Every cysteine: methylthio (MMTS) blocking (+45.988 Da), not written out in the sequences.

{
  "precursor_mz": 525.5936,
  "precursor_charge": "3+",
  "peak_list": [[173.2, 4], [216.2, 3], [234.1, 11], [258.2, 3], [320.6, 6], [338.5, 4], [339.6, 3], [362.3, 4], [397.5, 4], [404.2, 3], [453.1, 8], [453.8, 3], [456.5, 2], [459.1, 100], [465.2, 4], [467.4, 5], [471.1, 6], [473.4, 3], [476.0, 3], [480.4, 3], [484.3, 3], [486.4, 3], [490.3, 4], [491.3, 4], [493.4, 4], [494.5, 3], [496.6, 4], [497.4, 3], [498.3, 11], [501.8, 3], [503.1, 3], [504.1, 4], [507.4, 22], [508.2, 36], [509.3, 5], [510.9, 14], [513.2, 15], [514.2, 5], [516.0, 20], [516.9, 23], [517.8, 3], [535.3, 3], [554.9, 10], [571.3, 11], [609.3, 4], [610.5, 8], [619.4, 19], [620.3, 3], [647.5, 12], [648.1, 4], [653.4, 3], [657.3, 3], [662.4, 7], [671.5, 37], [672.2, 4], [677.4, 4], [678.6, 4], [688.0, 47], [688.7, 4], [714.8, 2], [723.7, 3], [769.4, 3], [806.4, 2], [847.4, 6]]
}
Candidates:
- SIHESSQESVKESK	99%
Mods: none; Molecular formula: C64H107N19O27; Theoretical neutral mass: 1573.7584 Da; Mass error: +0.4 ppm; Share of listed intensity explained: 42%; Cleavages seen: 7 of 13; Measured neutral mass: 1573.759 Da; Residues the ladder does not order: S1-I2, S5-Q7, S9-V10, K11-E12, S13-K14
Peak assignments: y2-H2O 216.2; y2 234.1; y12^3 459.1; y4 491.3; y10^2 554.9; y11^2 619.4; b12^2 671.5; y6 677.4; y12^2 688.0; b7 769.4; y7 806.4

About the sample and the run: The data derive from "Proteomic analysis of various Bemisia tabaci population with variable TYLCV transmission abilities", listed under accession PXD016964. Sample species: Bemisia tabaci. Recorded for this sample: material: whole adult insects; medium: cotton seedlings. Cleaved with trypsin. The mass spectrometer was LTQ Orbitrap Velos. Expect fragment mass errors of up to 0.5 m/z.